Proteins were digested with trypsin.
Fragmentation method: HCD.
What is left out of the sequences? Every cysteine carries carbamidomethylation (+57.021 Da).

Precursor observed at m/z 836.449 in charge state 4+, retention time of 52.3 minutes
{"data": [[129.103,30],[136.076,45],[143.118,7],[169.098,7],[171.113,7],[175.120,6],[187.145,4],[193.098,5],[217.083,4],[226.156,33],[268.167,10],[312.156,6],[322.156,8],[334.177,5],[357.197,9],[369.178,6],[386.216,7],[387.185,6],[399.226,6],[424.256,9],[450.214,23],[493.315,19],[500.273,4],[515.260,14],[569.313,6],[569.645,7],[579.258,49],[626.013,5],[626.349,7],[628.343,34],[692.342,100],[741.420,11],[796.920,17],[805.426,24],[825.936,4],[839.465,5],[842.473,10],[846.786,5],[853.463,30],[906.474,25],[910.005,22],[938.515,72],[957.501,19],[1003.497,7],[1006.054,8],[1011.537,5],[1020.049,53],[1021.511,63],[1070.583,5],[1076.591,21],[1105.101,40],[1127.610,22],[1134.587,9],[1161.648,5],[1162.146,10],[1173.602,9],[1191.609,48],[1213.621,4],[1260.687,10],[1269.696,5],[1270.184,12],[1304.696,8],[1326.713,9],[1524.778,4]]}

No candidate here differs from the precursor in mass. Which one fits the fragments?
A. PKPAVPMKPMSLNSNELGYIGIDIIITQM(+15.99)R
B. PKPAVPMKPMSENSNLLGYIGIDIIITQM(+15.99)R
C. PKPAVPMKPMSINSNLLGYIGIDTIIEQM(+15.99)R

C, PKPAVPMKPMSINSNLLGYIGIDTIIEQM(+15.99)R. Tally of matched b and y ions: 6 for A, 5 for B and 25 for C.

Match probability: 99%
Peak identities: y(1) 175.120, y(2) 322.156, y(3) 450.214, y(4) 579.258, y(5) 692.342, y(6) 805.426, y(7) 906.474, y(8) 1021.511, y(9) 1134.587, y(10) 1191.609, y(11) 1304.696, y(13) 1524.778, b(2) 226.156, b(5) 493.315, b(15)(2+) 796.920, b(16)(2+) 853.463, b(16)(3+) 569.313, b(17)(2+) 910.005, b(18)(2+) 938.515, b(18)(3+) 626.013, b(19)(2+) 1020.049, b(20)(2+) 1076.591, b(21)(2+) 1105.101, b(22)(2+) 1161.648, b(24)(3+) 846.786, y(3)-CH4SO 386.216, y(4)-CH4SO 515.260, y(5)-CH4SO 628.343, y(7)-CH4SO 842.473, y(8)-CH4SO 957.501, y(8)-H2O 1003.497, y(9)-CH4SO 1070.583, y(10)-CH4SO 1127.610, y(10)-H2O 1173.602, b(12)-NH3 1260.687, b(19)-NH3(2+) 1011.537, internal AV-CO 143.118, internal PA 169.098, internal AV 171.113, internal DT 217.083, internal PAV 268.167, internal LGY 334.177, internal PMK 357.197, internal IGID 399.226, Y immonium 136.076, b(16)(3+) M+1 569.645, b(18)(3+) M+1 626.349, b(22)(2+) M+1 1162.146